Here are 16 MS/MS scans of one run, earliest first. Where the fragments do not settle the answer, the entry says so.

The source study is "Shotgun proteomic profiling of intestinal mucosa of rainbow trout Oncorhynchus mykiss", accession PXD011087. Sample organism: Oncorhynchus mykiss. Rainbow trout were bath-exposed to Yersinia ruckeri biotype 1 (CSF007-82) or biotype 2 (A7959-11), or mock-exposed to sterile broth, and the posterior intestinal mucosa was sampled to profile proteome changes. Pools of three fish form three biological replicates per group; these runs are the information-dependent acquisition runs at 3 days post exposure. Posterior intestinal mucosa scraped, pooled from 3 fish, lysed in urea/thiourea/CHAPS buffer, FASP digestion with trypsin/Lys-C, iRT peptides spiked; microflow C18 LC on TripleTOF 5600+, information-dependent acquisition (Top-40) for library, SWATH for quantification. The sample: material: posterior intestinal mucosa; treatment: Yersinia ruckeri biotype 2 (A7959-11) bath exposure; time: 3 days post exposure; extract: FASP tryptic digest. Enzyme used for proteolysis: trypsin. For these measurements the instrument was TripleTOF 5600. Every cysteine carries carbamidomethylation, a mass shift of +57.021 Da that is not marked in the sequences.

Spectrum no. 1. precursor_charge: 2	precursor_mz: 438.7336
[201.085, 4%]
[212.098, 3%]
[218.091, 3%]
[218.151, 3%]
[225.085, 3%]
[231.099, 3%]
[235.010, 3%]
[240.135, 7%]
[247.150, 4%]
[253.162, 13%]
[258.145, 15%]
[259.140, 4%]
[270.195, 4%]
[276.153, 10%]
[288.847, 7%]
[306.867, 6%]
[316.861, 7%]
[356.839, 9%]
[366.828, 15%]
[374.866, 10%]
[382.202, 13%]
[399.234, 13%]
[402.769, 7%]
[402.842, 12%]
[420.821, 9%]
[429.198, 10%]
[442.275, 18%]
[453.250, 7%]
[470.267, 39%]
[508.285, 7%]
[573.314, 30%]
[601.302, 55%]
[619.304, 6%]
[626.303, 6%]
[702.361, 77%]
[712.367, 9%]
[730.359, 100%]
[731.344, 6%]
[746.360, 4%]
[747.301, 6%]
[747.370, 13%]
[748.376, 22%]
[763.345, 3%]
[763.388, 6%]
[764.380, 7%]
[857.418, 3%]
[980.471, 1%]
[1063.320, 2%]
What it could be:
1) IREAMEK	80%
Annotation: 201.085 (int. EA) | 253.162 (b(2)-NH3) | 258.145 (y(2)-H2O) | 270.195 (b(2)) | 276.153 (y(2)) | 382.202 (b(3)-NH3) | 399.234 (b(3)) | 442.275 (a(4)) | 453.250 (b(4)-NH3) | 470.267 (b(4)) | 573.314 (a(5)) | 601.302 (b(5)) | 702.361 (a(6)) | 730.359 (b(6)) | 746.360 (y(6)-NH3) | 763.388 (y(6))

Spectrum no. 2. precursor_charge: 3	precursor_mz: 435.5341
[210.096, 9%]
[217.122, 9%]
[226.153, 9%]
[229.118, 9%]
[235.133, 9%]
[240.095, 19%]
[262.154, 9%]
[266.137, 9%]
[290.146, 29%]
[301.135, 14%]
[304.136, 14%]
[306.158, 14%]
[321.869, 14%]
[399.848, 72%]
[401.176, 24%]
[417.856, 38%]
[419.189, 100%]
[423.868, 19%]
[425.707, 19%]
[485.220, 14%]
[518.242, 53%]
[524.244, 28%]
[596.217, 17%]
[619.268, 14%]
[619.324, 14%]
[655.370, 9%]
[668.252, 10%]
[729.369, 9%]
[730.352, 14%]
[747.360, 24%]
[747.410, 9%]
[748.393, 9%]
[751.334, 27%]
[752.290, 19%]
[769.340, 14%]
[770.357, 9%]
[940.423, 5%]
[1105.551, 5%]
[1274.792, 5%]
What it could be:
1) EQYHQTVEDR	70%
Annotation: 210.096 (y(3)++) | 240.095 (b(2)-H2O) | 290.146 (y(2)) | 401.176 (y(3)-H2O) | 419.189 (y(3)) | 524.244 (y(8)++) | 747.360 (y(6)) | 769.340 (b(6)-H2O)

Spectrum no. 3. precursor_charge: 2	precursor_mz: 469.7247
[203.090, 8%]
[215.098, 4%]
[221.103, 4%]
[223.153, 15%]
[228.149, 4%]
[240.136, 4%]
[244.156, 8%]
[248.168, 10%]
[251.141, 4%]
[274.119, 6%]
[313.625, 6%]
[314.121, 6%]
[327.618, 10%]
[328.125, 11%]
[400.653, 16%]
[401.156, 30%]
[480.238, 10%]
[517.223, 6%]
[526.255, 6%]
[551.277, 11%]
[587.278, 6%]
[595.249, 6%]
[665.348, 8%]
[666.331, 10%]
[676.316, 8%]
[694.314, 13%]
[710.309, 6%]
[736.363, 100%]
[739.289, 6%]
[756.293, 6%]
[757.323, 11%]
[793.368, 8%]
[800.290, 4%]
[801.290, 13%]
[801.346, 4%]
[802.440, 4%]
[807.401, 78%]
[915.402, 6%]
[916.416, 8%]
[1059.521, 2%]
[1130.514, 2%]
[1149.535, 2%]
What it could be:
1) MAANATMTK	60%
Annotation: 274.119 (b(3)) | 551.277 (y(5)) | 736.363 (y(7)) | 807.401 (y(8))

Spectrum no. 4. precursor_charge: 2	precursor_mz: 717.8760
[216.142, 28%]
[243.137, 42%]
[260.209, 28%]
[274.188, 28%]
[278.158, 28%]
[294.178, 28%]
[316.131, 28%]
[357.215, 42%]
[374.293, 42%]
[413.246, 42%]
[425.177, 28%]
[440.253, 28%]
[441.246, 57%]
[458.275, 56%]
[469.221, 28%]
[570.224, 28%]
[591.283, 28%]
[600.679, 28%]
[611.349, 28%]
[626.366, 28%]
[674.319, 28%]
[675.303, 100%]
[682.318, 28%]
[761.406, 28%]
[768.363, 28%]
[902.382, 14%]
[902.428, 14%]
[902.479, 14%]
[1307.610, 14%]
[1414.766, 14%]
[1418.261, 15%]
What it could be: not identified

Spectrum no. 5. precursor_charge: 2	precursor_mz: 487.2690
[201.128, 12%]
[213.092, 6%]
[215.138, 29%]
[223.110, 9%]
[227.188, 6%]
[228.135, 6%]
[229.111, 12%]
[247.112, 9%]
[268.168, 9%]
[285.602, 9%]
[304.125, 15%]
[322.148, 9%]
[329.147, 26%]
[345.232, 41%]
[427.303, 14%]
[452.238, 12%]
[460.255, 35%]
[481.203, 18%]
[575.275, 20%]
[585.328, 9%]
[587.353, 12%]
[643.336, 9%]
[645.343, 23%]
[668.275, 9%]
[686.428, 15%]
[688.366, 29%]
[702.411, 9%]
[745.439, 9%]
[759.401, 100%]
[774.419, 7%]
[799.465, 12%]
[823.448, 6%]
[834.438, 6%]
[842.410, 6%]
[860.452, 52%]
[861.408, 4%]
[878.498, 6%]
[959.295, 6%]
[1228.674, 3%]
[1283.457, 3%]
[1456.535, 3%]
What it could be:
1) LTAIQGLGSN	55%
Annotation: 215.138 (b(2)) | 228.135 (int. GLG) | 268.168 (b(3)-H2O) | 575.275 (y(6)) | 688.366 (y(7)) | 759.401 (y(8)) | 860.452 (y(9))

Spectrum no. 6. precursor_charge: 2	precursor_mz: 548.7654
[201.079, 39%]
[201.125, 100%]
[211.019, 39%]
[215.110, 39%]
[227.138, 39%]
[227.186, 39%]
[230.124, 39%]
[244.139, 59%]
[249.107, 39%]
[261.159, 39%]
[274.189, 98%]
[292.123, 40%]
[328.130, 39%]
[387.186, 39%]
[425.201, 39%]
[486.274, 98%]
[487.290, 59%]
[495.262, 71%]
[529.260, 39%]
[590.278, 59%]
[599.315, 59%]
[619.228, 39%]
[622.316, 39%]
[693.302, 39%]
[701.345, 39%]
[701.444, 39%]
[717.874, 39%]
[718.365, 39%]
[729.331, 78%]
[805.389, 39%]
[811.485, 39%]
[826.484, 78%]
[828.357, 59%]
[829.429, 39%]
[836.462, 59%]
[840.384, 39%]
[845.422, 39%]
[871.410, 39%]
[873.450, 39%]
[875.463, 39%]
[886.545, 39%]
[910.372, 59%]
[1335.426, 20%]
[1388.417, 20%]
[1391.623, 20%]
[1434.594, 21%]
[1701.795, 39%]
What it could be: not identified

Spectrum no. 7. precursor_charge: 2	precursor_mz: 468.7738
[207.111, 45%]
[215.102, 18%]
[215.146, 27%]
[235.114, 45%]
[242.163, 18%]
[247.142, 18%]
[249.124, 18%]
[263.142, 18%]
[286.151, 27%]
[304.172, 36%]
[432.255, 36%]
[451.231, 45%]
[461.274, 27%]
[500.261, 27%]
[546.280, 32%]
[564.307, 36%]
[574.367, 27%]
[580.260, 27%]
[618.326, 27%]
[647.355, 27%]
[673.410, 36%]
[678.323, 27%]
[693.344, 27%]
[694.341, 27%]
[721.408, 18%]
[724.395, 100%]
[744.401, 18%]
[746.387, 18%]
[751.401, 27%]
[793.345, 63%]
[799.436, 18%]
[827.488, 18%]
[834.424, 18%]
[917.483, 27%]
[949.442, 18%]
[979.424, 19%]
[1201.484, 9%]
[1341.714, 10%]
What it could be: no confident match

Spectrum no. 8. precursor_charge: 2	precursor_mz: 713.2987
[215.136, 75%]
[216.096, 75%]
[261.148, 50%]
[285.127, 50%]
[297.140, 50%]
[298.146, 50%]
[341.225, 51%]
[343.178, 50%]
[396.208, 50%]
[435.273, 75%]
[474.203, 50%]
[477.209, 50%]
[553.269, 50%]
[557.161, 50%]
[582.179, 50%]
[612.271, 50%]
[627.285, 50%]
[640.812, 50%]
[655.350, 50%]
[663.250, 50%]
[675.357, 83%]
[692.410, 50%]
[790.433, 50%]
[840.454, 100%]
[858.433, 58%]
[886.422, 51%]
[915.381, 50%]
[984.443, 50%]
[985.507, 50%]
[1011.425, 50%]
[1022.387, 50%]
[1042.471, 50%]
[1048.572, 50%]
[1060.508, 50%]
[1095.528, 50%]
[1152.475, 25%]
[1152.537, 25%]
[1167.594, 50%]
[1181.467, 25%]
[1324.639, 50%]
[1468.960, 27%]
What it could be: unidentified

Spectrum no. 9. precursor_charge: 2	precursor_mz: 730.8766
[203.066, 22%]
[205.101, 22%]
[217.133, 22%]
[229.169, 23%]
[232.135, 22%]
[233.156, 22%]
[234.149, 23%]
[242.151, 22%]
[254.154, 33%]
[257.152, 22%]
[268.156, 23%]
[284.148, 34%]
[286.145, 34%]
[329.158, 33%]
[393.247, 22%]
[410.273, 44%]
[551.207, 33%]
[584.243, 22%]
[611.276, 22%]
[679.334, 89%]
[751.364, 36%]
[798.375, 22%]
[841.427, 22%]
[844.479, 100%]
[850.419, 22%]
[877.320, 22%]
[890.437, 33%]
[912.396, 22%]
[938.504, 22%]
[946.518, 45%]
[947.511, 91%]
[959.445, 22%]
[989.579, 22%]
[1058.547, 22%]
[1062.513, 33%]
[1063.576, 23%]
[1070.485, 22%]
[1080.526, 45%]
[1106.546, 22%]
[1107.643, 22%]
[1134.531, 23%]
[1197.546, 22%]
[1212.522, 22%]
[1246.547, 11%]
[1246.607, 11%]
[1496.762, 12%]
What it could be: no confident match

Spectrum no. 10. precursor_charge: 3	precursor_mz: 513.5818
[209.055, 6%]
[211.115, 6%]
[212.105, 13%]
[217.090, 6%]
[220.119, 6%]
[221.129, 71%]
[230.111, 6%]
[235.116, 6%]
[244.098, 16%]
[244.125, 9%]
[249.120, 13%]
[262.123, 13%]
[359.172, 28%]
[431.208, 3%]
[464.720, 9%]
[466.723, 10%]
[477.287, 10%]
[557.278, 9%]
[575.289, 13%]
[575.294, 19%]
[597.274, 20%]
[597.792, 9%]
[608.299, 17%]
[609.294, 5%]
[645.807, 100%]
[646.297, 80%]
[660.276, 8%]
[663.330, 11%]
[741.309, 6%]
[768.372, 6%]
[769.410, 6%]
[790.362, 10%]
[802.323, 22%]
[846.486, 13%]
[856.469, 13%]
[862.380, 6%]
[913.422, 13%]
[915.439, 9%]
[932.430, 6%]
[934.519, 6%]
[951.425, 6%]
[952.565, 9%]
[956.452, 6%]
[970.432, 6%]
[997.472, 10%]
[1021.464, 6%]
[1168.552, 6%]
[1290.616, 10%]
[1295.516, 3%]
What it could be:
1) TFPNFIEDERDR	60%
Annotation: 221.129 (a(2)) | 249.120 (b(2)) | 359.172 (int. FPN) | 466.723 (y(7)++) | 557.278 (y(4)-H2O) | 575.289 (y(4)) | 597.274 (y(9)++) | 645.807 (y(10)++) | 802.323 (y(6)-NH3) | 932.430 (y(7)) | 1290.616 (y(10))

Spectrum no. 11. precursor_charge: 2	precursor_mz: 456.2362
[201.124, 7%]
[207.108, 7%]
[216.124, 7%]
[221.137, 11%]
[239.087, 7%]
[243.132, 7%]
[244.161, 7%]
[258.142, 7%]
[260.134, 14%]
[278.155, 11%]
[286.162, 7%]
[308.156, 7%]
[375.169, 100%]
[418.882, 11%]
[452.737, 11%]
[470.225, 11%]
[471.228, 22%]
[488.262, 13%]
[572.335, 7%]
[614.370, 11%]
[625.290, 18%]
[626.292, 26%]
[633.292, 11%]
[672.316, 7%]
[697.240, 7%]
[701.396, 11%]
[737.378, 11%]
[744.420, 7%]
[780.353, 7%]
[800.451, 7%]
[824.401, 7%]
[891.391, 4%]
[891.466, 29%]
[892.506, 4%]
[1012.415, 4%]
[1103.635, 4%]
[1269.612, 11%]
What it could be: none found

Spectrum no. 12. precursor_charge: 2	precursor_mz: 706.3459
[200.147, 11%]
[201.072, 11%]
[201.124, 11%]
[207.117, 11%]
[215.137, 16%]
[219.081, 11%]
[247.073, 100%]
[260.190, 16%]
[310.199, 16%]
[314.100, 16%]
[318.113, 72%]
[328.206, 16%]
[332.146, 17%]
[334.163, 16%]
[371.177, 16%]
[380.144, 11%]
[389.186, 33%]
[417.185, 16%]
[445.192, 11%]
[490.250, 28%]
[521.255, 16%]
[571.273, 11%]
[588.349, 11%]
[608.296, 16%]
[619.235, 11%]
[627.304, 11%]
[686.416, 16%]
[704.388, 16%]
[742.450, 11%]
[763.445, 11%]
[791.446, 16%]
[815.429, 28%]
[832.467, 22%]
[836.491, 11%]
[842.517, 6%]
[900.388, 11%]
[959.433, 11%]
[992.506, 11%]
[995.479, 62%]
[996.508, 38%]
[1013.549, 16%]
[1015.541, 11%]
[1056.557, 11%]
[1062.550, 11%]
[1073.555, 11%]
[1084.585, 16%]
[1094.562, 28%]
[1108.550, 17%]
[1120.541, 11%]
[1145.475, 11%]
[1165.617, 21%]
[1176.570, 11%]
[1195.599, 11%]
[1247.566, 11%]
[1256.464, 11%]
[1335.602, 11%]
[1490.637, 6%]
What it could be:
1) MDAVYQTLDDIK	70%
Annotation: 219.081 (a(2)) | 247.073 (b(2)) | 318.113 (b(3)) | 389.186 (a(4)) | 417.185 (b(4)) | 445.192 (int. TLDD) | 490.250 (y(4)) | 704.388 (y(6)) | 815.429 (y(7)-NH3) | 1094.562 (y(9)) | 1165.617 (y(10)) | 1247.566 (b(11)-H2O)

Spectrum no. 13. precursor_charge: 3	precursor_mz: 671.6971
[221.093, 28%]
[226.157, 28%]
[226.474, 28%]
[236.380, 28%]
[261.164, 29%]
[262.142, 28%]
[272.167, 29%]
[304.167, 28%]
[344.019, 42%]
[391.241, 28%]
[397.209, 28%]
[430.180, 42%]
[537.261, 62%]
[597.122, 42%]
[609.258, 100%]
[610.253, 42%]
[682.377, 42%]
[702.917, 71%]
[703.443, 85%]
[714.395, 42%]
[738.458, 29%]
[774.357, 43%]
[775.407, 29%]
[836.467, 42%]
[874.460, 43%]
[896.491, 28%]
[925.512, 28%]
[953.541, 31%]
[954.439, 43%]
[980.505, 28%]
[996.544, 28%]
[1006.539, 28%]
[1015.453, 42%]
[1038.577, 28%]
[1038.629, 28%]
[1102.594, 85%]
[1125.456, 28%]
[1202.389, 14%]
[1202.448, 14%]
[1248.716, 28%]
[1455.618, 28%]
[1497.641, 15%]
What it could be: none found

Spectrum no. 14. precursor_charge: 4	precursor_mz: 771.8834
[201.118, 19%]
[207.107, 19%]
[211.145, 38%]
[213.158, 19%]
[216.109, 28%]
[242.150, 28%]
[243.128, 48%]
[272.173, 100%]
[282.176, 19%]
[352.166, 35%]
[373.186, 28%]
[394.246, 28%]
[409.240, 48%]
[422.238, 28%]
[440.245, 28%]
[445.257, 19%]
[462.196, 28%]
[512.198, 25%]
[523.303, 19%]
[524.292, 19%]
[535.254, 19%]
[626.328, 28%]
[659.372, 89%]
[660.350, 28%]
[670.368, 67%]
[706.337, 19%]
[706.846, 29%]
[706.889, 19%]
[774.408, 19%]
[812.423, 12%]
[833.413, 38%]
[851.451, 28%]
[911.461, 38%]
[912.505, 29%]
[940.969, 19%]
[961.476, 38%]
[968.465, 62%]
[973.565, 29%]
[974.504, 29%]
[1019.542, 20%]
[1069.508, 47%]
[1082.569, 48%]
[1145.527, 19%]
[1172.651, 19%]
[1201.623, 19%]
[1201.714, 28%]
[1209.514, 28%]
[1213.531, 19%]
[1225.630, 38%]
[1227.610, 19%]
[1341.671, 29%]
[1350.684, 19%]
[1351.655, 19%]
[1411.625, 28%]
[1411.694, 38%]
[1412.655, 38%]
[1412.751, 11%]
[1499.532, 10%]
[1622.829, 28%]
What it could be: no confident match

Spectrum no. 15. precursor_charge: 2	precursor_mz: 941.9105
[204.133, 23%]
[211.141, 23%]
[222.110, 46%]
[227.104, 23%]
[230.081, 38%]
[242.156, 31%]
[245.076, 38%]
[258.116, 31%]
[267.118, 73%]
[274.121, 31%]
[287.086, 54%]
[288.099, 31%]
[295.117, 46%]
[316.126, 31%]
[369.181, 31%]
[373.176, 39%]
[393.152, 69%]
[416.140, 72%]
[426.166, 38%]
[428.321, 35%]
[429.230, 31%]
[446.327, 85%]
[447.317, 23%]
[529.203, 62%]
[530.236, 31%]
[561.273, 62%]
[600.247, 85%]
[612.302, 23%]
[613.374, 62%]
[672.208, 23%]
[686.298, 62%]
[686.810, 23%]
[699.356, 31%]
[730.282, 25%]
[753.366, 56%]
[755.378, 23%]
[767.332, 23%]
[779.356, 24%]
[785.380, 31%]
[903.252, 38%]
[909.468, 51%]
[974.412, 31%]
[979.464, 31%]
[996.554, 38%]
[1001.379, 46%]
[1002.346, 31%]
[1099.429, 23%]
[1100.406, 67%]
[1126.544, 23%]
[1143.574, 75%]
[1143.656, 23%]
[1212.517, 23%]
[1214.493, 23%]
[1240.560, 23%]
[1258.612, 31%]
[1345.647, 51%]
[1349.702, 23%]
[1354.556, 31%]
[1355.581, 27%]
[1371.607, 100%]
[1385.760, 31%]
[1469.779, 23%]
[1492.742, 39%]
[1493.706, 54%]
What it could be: unknown

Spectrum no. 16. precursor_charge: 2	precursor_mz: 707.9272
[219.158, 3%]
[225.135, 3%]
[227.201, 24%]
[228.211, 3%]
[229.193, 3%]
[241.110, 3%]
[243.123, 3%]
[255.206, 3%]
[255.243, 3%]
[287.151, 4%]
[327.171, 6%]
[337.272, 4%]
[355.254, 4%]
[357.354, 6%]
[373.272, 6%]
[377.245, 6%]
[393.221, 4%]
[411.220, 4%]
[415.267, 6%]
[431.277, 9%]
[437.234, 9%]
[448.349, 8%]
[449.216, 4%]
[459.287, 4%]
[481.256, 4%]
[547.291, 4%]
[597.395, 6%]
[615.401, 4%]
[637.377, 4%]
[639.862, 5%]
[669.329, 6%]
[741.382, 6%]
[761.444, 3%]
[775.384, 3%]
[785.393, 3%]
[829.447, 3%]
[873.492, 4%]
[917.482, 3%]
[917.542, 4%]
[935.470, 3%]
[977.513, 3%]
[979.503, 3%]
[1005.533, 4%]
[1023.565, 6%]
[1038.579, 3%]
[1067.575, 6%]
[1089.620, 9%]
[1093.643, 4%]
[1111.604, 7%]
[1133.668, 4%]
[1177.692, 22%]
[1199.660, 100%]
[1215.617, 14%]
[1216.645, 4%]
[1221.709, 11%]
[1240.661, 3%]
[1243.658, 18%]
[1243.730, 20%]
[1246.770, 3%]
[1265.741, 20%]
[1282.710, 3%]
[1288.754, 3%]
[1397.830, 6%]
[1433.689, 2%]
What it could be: unidentified